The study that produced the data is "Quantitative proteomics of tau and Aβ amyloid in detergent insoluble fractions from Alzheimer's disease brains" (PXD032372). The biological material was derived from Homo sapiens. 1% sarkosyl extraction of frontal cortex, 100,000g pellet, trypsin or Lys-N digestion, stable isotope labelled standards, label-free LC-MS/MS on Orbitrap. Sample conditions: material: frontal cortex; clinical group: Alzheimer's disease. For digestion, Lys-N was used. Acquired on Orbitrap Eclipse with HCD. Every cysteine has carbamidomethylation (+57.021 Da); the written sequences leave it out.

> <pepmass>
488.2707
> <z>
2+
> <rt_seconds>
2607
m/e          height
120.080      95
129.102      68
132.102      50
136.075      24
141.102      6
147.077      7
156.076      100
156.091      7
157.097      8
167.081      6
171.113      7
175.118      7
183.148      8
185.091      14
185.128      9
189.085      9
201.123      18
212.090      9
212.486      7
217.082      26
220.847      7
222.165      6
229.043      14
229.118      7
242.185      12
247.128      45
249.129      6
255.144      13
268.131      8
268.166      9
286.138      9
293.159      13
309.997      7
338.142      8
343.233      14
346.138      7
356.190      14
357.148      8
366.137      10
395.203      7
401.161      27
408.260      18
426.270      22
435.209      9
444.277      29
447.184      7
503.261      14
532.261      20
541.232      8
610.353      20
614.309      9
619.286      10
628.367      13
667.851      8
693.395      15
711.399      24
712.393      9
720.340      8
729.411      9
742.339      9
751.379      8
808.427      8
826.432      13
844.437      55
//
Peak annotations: 132.102 [y1 +L]; 247.128 [y2 +D]; 435.209 [y4 +ST]; 532.261 [y5 +P]; 242.185 [b2 +KL]; 343.233 [b3 +T]; 444.277 [b4 +T]; 628.367 [b6 +PS]; 729.411 [b7 +T]; 844.437 [b8 +D]; 229.118 [y2-H2O]; 426.270 [b4-H2O]; 610.353 [b6-H2O]; 711.399 [b7-H2O]; 826.432 [b8-H2O]; 268.131 [TPS-H2O internal]; 286.138 [TPS internal]
Potential peptides: {"KLTTPSTDL": 0.99}
Modifications: none; Monoisotopic mass: 974.5284 Da; Bond coverage: 7 of 8; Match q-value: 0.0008; Neutral mass: 974.527 Da